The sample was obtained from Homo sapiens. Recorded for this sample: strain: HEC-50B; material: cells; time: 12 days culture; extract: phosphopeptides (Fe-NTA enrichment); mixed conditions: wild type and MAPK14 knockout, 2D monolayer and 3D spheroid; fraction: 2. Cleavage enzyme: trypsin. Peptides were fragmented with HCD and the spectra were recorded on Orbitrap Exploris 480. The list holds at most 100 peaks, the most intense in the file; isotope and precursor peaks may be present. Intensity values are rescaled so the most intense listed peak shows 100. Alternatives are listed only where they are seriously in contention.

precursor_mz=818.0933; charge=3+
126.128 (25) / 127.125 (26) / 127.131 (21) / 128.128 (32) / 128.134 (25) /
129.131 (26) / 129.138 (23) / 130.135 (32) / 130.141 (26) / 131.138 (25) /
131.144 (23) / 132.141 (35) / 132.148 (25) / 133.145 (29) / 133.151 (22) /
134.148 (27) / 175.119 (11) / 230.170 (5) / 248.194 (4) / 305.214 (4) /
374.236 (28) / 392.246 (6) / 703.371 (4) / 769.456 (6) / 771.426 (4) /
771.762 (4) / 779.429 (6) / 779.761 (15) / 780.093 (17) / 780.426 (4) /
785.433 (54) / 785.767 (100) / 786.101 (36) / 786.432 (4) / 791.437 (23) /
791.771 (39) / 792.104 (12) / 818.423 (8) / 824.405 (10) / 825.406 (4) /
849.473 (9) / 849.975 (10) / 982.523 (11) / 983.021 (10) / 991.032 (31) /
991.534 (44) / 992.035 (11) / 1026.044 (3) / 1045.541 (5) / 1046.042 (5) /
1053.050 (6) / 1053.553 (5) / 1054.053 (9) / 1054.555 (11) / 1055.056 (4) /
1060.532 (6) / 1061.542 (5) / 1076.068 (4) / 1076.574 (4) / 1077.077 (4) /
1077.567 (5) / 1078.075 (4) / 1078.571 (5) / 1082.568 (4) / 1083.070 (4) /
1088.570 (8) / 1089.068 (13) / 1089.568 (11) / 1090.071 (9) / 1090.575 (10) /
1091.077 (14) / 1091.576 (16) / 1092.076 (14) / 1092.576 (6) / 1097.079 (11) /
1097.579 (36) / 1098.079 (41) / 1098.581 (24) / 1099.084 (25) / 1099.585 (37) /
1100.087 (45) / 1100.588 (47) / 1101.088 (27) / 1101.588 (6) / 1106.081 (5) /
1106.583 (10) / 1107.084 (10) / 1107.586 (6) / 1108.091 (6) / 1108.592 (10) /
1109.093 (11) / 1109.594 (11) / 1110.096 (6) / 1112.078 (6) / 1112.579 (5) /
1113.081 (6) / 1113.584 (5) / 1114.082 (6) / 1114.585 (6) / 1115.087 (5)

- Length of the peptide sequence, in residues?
  Peptide length = 17 residues.

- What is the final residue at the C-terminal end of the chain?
  Arginine, i.e. R.

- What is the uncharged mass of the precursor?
  Computed: 2451.258 Da. Method: (m/z − 1.00728) × 3.

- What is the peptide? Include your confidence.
  - [TMTpro]-S[Phospho]PGETSK[TMTpro]PRPFAGGGYR | confident

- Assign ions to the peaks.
  785.767 p-H3PO4(3+) iso1, 785.433 p-H3PO4(3+), 991.534 y16(2+) iso1, 786.101 p-H3PO4(3+) iso2, 132.141 reporter, 130.135 reporter, 128.128 reporter, 991.032 y16(2+), 133.145 reporter, 134.148 reporter, 130.141 reporter, 129.131 reporter, 127.125 reporter, 132.148 reporter, 131.138 reporter, 128.134 reporter, 126.128 reporter, 129.138 reporter, 131.144 reporter, 133.151 reporter, 127.131 reporter, 992.035 y16(2+) iso2, 175.119 y1, 982.523 y16-NH3(2+), 824.405 y8, 983.021 y16-NH3(2+) iso1, 849.975 y13(2+) iso1, 849.473 y13(2+), 1060.532 y10-NH3, 1061.542 y10-NH3 iso1, 305.214 tag ion, 786.432 p-H3PO4(3+) iso3, 825.406 y8 iso1

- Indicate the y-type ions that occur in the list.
  y1, y8, y13 and y16.

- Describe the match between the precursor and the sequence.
  Calculated m/z 818.0925 implies an error of +1.0 ppm.

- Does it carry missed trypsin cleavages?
  No missed cleavages.